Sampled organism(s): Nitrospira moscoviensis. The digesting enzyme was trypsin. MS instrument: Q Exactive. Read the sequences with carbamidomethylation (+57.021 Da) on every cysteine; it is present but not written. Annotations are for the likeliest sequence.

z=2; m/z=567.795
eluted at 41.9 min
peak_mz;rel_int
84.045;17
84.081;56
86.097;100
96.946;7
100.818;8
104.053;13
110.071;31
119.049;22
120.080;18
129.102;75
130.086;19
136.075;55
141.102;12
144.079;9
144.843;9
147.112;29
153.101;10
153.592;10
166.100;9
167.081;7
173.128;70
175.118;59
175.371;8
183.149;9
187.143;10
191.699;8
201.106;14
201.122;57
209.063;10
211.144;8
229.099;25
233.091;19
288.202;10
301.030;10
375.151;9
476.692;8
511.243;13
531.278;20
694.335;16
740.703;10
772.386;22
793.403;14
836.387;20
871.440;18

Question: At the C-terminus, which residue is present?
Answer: K, that is, lysine.

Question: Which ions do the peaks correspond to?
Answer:
m/z 147.112: y1
m/z 531.278: y5
m/z 694.335: y6
m/z 793.403: y7
m/z 211.144: b2
m/z 129.102: y1-H2O
m/z 130.086: y1-NH3
m/z 183.149: a2
m/z 84.045: E-H2O immonium
m/z 84.081: K-NH3 immonium
m/z 86.097: L/I immonium
m/z 104.053: M immonium
m/z 136.075: Y immonium

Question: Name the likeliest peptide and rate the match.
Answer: LPMVYGPTEK, confident

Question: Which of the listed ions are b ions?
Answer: b2.

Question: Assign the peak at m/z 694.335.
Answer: The ion y6 accounts for m/z 694.335: the last 6 residues (YGPTEK), charge 1+.

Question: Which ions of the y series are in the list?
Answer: y1, y5, y6 and y7.

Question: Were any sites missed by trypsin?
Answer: No missed sites.